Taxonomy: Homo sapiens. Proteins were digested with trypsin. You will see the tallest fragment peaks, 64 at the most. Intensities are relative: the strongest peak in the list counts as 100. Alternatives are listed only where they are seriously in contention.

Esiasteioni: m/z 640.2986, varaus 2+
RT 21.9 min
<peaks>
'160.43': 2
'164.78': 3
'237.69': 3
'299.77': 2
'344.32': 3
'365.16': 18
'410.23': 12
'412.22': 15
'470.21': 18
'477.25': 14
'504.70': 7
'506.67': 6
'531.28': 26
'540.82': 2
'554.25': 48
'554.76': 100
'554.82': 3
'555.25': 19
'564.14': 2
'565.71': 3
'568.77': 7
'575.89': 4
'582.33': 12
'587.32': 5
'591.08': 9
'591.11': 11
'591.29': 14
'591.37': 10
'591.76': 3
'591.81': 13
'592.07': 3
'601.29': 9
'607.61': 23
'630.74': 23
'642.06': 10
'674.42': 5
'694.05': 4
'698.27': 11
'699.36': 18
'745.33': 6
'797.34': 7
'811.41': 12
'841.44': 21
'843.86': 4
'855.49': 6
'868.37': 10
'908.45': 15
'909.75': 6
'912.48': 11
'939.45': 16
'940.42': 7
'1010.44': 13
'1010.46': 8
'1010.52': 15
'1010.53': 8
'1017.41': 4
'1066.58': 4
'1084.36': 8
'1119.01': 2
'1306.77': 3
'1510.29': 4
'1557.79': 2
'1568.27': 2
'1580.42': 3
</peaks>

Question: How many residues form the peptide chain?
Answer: It has 12 residues.

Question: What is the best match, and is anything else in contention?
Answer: TAPAAAVS(ph)PMQR - 0.99

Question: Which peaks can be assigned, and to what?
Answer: 531.28 [y4], 698.27 [y5], 797.34 [y6], 868.37 [y7], 470.21 [y8++], 1010.46 [y9], 554.25 [y10++], 412.22 [b5], 582.33 [b7], 699.36 [y6-H3PO4], 841.44 [y8-H3PO4], 912.48 [y9-H3PO4]

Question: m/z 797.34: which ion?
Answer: The peak at m/z 797.34 is y6: the last 6 residues (VSPMQR), charge 1+.

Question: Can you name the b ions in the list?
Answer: b5 and b7.